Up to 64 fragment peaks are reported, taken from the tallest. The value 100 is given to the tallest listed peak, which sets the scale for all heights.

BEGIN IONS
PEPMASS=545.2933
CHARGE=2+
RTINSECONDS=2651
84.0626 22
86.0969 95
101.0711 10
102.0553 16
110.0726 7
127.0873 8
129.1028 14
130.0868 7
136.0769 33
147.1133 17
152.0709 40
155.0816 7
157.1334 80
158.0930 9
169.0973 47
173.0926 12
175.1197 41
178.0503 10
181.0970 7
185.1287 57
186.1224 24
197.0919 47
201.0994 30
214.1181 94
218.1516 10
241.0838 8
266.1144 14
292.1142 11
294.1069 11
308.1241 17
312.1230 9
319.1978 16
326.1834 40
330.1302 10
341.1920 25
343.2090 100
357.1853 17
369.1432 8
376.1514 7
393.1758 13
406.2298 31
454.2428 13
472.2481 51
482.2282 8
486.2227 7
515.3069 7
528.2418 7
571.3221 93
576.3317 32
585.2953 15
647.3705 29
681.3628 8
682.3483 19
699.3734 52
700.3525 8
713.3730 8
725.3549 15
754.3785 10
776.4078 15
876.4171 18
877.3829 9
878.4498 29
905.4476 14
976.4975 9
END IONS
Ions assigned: y1 at 147.1133 | y2 at 218.1516 | y3 at 319.1978 | y4 at 406.2298 | y6 at 576.3317 | y7 at 647.3705 | y8 at 776.4078 | y9 at 905.4476 | y10 at 976.4975 | b2 at 185.1287 | y1-H2O at 129.1028 | y1-NH3 at 130.0868 | a2 at 157.1334 | int(AEE) at 330.1302 | imm(L/I) at 86.0969 | imm(E) at 102.0553
Plausible peptides: {"LAEEAGLSTAK": "99%"}
Modifications: none
Formula: C46H80N12O18
Calculated mass: 1088.5714 Da
Explained intensity: 29%
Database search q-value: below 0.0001
Protein: tRNA-specific 2-thiouridylase MnmA (mnmA, Q04MV1)
Protein's organism: Streptococcus pneumoniae
Precursor neutral mass: 1088.572 Da

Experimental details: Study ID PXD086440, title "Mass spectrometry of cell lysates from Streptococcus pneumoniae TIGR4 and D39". Organisms in this study: Streptococcus pneumoniae TIGR4 and Streptococcus pneumoniae D39. The proteins were cleaved with trypsin. MS/MS acquired on Q Exactive HF.